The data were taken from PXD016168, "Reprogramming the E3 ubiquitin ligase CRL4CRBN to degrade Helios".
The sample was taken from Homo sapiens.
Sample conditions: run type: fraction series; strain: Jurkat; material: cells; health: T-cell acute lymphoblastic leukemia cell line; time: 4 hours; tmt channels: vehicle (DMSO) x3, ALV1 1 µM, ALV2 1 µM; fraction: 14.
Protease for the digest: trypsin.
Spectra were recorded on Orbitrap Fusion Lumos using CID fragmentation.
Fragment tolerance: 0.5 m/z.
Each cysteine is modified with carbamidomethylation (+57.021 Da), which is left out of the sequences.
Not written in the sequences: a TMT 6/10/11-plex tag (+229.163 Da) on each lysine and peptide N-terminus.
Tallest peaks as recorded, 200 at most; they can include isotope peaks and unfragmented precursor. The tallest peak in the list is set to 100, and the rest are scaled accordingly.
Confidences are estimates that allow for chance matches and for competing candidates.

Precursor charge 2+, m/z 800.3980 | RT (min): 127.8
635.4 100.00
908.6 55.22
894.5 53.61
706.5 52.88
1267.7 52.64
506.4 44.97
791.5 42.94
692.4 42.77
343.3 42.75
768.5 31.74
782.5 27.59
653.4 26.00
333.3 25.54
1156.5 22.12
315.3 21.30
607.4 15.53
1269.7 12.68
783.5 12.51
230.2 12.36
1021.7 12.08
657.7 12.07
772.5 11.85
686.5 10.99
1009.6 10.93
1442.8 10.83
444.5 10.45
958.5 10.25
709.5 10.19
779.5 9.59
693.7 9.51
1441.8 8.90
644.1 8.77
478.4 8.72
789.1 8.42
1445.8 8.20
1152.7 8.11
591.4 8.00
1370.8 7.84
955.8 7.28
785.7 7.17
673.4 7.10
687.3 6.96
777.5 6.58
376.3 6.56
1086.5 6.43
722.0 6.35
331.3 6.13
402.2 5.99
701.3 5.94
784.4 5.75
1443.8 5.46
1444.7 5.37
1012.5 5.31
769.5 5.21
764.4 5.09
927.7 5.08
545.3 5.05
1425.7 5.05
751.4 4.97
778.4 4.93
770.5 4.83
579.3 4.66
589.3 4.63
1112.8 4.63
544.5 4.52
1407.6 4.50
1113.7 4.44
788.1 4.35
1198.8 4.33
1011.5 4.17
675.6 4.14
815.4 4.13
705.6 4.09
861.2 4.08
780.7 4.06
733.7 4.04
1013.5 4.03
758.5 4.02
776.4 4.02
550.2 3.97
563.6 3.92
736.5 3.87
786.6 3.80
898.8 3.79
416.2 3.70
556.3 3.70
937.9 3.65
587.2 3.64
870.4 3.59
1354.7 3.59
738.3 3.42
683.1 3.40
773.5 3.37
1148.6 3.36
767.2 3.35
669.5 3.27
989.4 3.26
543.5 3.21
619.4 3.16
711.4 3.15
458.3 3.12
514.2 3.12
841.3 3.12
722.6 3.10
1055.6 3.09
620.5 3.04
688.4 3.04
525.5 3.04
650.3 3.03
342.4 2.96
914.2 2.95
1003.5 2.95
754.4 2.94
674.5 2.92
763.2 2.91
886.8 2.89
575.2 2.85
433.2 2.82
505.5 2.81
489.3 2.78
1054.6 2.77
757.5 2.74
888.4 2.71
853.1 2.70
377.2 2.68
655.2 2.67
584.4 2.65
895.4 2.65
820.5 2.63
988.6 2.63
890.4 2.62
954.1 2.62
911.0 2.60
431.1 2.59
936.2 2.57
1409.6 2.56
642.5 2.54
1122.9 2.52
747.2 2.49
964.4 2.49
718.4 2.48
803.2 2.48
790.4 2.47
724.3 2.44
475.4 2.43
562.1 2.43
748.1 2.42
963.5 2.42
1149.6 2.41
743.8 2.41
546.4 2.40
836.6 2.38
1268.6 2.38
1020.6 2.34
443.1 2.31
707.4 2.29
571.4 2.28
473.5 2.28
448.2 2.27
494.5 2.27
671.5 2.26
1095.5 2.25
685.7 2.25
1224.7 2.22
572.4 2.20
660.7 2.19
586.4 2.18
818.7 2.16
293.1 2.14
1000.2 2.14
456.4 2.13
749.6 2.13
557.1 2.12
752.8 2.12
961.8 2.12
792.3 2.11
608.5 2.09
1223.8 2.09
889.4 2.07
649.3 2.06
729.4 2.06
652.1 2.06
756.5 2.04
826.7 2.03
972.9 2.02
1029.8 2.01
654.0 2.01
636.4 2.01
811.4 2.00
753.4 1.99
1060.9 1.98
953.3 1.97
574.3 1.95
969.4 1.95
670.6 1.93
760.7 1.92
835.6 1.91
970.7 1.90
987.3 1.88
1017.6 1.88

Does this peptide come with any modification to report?
No modifications to list.

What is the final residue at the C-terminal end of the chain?
Arginine, written R.

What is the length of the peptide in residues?
The peptide is 12 residues long.

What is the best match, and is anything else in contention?
  TIFDSDLMDSAR (0.99)

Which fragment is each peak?
333.3: y3
579.3: y5
692.4: y6
894.5: y8
1009.6: y9
1156.5: y10
1269.7: y11
635.4: y11++
331.3: b1
444.5: b2
591.4: b3
706.5: b4
908.6: b6
1021.7: b7
1152.7: b8
1267.7: b9
1354.7: b10
1425.7: b11
315.3: y3-H2O
791.5: p-H2O++
707.4: b4 isotope
895.4: y8 isotope
1268.6: b9 isotope